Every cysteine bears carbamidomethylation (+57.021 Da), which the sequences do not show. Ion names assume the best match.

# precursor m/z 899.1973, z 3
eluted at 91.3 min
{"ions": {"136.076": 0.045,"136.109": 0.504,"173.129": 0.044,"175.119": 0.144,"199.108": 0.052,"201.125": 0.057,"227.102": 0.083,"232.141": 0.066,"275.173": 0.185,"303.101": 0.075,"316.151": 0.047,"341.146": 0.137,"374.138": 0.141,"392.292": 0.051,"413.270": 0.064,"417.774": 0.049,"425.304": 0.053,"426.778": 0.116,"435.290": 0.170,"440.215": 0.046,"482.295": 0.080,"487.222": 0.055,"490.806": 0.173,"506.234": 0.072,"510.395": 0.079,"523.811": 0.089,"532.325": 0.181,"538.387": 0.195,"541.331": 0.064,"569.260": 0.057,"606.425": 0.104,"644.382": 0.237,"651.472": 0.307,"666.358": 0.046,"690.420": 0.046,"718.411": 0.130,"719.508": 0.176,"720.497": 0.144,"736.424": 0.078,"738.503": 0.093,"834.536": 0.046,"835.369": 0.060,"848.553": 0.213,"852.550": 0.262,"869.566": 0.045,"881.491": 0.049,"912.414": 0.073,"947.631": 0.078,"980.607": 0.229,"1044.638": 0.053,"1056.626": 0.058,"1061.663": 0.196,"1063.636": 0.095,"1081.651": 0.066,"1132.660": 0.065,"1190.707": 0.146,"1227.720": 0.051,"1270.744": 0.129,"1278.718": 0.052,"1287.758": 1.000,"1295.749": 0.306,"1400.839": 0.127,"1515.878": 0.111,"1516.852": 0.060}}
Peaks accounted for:
mz,ion
136.109,a1+
173.129,internal-LS-CO
175.119,y1+
199.108,internal-PE-CO
201.125,internal-LS
227.102,internal-PE
232.141,y2+
316.151,internal-TVD
341.146,internal-PEN
392.292,y3+
417.774,b7-H2O++
425.304,b3+
426.778,b7++
440.215,internal-PENV
482.295,b8-NH3++
490.806,b8++
510.395,a4+
532.325,b9-H2O++
538.387,b4+
541.331,b9++
569.260,internal-PENVE
606.425,y5+
644.382,y11++
651.472,b5+
719.508,y6+
720.497,b6-H2O+
738.503,b6+
834.536,b7-H2O+
848.553,y7+
852.550,b7+
980.607,b8+
1044.638,y9-NH3+
1061.663,y9+
1063.636,b9-H2O+
1081.651,b9+
1190.707,y10+
1278.718,b11-NH3+
1287.758,y11+
1295.749,b11+
1400.839,y12+
1515.878,y13+
Plausible peptides: {"(+32.06)-MK(+32.06)TILSNQTVDIPENVEITLK(+32.06)GR": "90%"}
Precursor error: -1.6 ppm | Matched intensity: 77% | Bonds covered: 18 of 22 | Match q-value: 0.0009 | Measured neutral mass: 2694.570 Da | Order not fixed by the main ion series: M1-T3, N15-V16, T19-L20

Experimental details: Organism of origin: Mus musculus. Conditions of this sample: strain: C57BL/6; material: primary cortical neurons (embryonic, 7 days in vitro); medium: neurobasal medium with B27; extract: N-terminal peptide enrichment (TAILS); fraction: fraction 1. Protease for the digest: trypsin. Measured on LTQ Orbitrap (HCD).